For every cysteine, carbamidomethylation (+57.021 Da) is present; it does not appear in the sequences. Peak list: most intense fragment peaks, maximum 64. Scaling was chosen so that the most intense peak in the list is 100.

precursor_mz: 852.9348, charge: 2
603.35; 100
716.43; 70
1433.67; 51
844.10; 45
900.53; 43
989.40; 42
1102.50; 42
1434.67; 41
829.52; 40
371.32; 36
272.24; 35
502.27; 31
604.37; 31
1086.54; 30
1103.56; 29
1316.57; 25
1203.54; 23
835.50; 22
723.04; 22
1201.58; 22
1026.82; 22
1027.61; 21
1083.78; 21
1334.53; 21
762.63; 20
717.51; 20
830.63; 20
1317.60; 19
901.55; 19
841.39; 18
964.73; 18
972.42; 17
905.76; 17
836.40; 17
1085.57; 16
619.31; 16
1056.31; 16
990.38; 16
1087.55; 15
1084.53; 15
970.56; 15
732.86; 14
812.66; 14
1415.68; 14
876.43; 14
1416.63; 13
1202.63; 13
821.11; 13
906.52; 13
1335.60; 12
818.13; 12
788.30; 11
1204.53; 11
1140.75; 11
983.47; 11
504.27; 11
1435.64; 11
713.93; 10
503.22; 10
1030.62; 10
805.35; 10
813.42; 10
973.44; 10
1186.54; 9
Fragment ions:
- y2, 272.24
- y3, 371.32
- y4, 502.27
- y4 M+1, 503.22
- b4, 504.27
- y5, 603.35
- y5 M+1, 604.37
- b5, 619.31
- y6, 716.43
- y6 M+1, 717.51
- y13^2, 723.04
- b7-NH3, 788.30
- b7, 805.35
- y7, 829.52
- y7 M+1, 830.63
- parent-H2O^2, 844.10
- b8, 876.43
- y8, 900.53
- y8 M+1, 901.55
- b9-NH3, 972.42
- b9-NH3 M+1, 973.44
- b9, 989.40
- b9 M+1, 990.38
- b10-NH3, 1085.57
- y10, 1086.54
- y10 M+1, 1087.55
- b10, 1102.50
- b10 M+1, 1103.56
- b11-NH3, 1186.54
- y11, 1201.58
- y11 M+1, 1202.63
- b11, 1203.54
- b11 M+1, 1204.53
- b12-H2O, 1316.57
- b12, 1334.53
- b12 M+1, 1335.60
- b13-H2O, 1415.68
- b13, 1433.67
- b13 M+1, 1434.67
Putative IDs: {"FINEDGEALLTMVPR": "99%"}
Modifications: none
Mass error: -0.1 ppm
Bonds covered: 10 of 14
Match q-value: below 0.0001
Observed mass: 1703.855 Da
Order not fixed by the main ion series: F1-I2, N3-E4, G6-E7, P14-R15

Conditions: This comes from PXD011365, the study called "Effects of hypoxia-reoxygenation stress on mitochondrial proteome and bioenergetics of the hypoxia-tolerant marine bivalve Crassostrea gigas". The sample comes from Magallana gigas. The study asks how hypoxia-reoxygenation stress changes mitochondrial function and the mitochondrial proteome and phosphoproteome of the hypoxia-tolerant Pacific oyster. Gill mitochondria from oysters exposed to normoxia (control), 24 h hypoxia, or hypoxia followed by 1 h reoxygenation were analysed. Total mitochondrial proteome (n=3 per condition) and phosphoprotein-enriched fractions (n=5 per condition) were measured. Recorded for this sample: material: gill mitochondria; extract: phosphoprotein-enriched mitochondrial proteins. Peptides were produced with trypsin as the protease. The fragment scans are low resolution (about ±0.5 m/z).